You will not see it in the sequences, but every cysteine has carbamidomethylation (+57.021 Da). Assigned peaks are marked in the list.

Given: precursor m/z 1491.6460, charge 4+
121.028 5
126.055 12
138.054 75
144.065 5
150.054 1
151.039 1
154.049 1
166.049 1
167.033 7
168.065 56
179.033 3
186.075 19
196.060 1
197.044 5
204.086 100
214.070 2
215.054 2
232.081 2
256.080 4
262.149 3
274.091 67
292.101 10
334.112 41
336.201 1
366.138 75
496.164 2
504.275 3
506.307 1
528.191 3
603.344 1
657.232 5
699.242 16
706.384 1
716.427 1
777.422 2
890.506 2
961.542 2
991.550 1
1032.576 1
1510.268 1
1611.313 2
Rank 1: no reliable match
Observed mass: 5962.555 Da

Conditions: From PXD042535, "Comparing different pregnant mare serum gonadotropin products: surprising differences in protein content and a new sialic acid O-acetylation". In terms of species, the sample is from Equus caballus. Recorded for this sample: material: pregnant mare serum gonadotropin product; product: company A. Proteins were subjected to digestion with trypsin. Analysis was carried out on Q Exactive.